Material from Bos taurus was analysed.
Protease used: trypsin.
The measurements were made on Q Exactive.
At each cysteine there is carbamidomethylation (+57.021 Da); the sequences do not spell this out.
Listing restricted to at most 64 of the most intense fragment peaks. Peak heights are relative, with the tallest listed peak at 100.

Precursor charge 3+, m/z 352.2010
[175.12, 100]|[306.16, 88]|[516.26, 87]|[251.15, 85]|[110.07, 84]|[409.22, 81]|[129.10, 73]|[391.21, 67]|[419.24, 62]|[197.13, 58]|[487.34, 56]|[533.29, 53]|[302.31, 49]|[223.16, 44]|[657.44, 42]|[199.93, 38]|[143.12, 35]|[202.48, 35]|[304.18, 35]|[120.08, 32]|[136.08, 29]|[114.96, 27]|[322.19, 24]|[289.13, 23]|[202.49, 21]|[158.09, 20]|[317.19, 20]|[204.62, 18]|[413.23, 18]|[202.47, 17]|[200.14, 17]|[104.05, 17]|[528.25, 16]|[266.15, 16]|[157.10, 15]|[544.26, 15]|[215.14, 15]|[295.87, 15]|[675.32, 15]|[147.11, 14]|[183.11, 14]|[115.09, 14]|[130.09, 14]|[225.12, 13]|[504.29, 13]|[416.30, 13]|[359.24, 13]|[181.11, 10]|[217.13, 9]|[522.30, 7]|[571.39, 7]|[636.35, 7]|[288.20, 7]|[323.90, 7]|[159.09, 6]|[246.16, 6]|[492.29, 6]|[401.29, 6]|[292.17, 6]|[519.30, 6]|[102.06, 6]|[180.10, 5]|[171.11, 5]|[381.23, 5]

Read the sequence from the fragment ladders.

For the precursor at m/z 352.2010 in charge state 3+, the neutral mass is 1053.581 Da.

From a start of water plus a proton (19.018), the y ions read from the C-terminal end:
y1 175.12: +156.10 = R
y2 306.16: +131.04 = M
y3 419.24: +113.08 = L/I
y4 533.29: +114.05 = N
End of the y ladder to MH+: 521.30 = a gap (residues unknown)

The b series goes from the N-terminus, and its starting value is a proton (1.007):
b2 251.15: +250.14 = a gap, perhaps H + L/I
b3 322.19: +71.04 = A
b4 409.22: +87.03 = S
b5 522.30: +113.08 = L/I
b6 636.35: +114.05 = N
Remainder from the last b ion to MH+ minus water: 400.23 = a gap (residues unknown)

Partial sequence: [250.14]ASLNLMR. Each L may be isoleucine.

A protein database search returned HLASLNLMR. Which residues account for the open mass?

250.14: HL, 250.143 by calculation
Total: 1053.575 Da calculated, 1053.581 Da from the precursor.

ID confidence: 99%
Marked peaks:
- y1, 175.12
- y2, 306.16
- y3, 419.24
- y4, 533.29
- b2, 251.15
- b3, 322.19
- b4, 409.22
- b5, 522.30
- b6, 636.35
- y1-NH3, 158.09
- y2-NH3, 289.13
- y4-NH3, 516.26
- b3-H2O, 304.18
- b4-H2O, 391.21
- b5-H2O, 504.29
- a2, 223.16
- a4, 381.23
- Imm-M, 104.05
- Imm-H, 110.07